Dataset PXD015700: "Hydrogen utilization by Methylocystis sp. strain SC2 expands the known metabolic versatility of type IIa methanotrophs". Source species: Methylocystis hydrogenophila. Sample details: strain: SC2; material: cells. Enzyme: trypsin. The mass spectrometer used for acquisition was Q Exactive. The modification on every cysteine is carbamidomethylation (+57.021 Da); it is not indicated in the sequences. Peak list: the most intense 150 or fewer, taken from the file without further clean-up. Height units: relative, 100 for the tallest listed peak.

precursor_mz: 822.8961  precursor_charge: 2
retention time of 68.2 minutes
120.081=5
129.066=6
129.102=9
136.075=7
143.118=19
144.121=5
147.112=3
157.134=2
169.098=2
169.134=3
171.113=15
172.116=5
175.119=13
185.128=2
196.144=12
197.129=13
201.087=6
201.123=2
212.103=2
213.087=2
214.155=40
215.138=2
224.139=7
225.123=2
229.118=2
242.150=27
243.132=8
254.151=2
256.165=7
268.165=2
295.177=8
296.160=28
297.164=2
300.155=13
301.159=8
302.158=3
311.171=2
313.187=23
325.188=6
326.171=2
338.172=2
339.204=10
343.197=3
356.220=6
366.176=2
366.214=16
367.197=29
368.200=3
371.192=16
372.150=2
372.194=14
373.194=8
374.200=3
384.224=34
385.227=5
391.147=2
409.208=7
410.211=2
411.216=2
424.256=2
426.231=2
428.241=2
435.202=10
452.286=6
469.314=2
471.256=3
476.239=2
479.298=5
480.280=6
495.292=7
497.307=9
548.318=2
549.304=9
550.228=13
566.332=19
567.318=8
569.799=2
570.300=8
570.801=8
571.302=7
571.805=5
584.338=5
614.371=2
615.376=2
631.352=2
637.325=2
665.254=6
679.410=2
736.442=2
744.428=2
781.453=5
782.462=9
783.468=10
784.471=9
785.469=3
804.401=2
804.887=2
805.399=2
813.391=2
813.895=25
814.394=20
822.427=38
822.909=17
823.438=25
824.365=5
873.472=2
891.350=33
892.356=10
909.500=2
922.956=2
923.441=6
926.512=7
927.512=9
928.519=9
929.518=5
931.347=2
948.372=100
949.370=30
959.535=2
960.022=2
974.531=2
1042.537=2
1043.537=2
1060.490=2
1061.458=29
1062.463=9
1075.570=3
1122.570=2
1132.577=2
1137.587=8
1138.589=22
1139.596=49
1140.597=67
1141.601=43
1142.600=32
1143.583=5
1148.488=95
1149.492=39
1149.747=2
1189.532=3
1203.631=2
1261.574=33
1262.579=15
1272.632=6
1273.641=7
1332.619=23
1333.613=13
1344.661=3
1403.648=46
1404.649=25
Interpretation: QIAAISIGPEDDMER 0.99
Chemical formula: C68H113N19O26S
Mass error: -2.9 ppm
From protein: PTS sugar transporter subunit IIA (EHO51_12715, A0A3G8M6B0)
Protein positions: 29-43
Marked peaks: y_1 (175.12) | y_3 (435.20) | y_4 (550.23) | y_5 (665.25) | y_7 (891.35) | y_8 (948.37) | y_9 (1061.46) | y_10 (1148.49) | y_11 (1261.57) | y_12 (1332.62) | y_13 (1403.65) | b_2 (242.15) | b_3 (313.19) | b_4 (384.22) | b_5 (497.31) | b_6 (584.34) | y_8-NH3 (931.35) | b_2-H2O (224.14) | b_2-NH3 (225.12) | b_3-H2O (295.18) | b_3-NH3 (296.16) | b_4-H2O (366.21) | b_4-NH3 (367.20) | b_5-H2O (479.30) | b_5-NH3 (480.28) | b_6-H2O (566.33) | b_6-NH3 (567.32) | b_7-H2O (679.41) | a_2 (214.16) | a_5 (469.31) | prec-H2O 2+ (813.90) | internal-IG-CO (143.12) | internal-IA-CO (157.13) | internal-IG (171.11) | internal-IA (185.13) | internal-IS (201.12) | internal-IAA (256.17) | internal-IGP (268.17) | internal-AAIS (343.20) | internal-IG-CO M+1 (144.12) | b_3-NH3 M+1 (297.16) | b_4-NH3 M+1 (368.20) | b_4 M+1 (385.23) | prec-H2O 2+ M+1 (814.39) | y_7 M+1 (892.36) | y_8 M+1 (949.37) | y_9 M+1 (1062.46) | y_10 M+1 (1149.49) | y_11 M+1 (1262.58) | y_12 M+1 (1333.61) | y_13 M+1 (1404.65)